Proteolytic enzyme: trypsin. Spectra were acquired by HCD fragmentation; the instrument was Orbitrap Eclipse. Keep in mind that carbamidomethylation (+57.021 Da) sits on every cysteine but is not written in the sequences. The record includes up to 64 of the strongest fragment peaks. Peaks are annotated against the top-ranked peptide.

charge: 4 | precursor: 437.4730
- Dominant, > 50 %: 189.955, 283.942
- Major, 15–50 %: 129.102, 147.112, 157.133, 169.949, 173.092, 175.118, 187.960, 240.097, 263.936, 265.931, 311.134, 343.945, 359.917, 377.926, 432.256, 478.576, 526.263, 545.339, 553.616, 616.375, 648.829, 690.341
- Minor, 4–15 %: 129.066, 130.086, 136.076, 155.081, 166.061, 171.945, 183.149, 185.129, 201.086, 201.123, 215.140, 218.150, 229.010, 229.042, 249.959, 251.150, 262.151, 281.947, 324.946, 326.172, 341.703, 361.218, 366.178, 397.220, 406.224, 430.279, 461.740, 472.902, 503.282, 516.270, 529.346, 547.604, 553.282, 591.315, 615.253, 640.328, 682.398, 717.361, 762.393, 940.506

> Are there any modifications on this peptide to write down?
No, there is none to report.

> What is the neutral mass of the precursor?
Neutral mass = 4 × (m/z − 1.00728) = 1745.863 Da.

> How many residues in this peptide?
14 residues in total.

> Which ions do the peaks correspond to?
175.118 is y1 +R | 432.256 is y3 +KE | 545.339 is y4 +I | 682.398 is y5 +H | 341.703 is y5++ | 406.224 is y6++ +E | 591.315 is y9++ +LQE | 648.829 is y10++ +D | 717.361 is y11++ +H | 478.576 is y11+++ | 516.270 is y12+++ +I | 201.086 is b2 +AE | 397.220 is y6-H2O++ | 461.740 is y7-H2O++ | 526.263 is y8-NH3++ | 173.092 is a2 | 366.178 is internal IHD

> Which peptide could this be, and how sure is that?
AEIHDLQEEHIKER (confident, 99%)

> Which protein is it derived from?
Kinesin-like protein KIF3B (KIF3B, O15066), residues 553 to 566.

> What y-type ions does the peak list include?
y1, y3, y4, y5, y6, y9, y10, y11 and y12.

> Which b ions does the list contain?
b2.